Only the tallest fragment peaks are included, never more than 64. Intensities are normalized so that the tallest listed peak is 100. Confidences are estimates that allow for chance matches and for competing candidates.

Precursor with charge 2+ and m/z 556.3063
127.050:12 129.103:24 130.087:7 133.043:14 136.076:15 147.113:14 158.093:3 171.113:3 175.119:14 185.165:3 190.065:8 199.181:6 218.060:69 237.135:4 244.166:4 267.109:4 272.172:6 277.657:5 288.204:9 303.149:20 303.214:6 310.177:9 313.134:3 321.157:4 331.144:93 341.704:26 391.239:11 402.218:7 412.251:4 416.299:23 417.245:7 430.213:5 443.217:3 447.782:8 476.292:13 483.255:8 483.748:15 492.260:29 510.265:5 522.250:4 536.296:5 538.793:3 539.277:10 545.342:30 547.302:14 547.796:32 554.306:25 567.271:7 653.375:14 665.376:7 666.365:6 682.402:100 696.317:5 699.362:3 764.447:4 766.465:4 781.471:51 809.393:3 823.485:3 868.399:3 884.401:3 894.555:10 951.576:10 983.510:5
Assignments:
y(1)-18 129.103
y(1)-17 130.087
a(1) 133.043
y(1) 147.113
int GL 171.113
a(2) 190.065
b(2) 218.060
int VH 237.135
int HE 267.109
a(3) 303.149
y(2) 303.214
b(3)-18 313.134
b(3) 331.144
y(5)^2 341.704
y(6)^2 391.239
a(4) 402.218
y(3) 416.299
b(4) 430.213
y(7)^2 447.782
y(8)^2 476.292
b(8)^2 483.255
int HELR 536.296
a(5) 539.277
y(4) 545.342
parent-18^2 547.302
parent-17^2 547.796
b(5) 567.271
y(5)-17 665.376
y(5) 682.402
b(6) 696.317
y(6)-17 764.447
y(6) 781.471
b(7) 809.393
y(7) 894.555
y(8) 951.576
Shortlist:
#1 C[Carbamidomethyl]GLVHELRK - very high
PTMs: carbamidomethylation on C1
Molecular formula: C47H82N16O13S
Mass error: +1.1 ppm
Explained intensity: 75%
Backbone bonds with an ion: 8 of 8
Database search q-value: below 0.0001
Taxon: Bombyx mori
Stretches of unproven order: none

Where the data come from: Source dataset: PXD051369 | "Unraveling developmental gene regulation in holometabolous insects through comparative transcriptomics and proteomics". The sample derives from Bombyx mori. Conditions of this sample: material: whole animal; time: pupa, day 3 post-pupation; stage: pupa. The proteins had been digested by trypsin. Fragmentation: HCD; instrument: Orbitrap Exploris 480.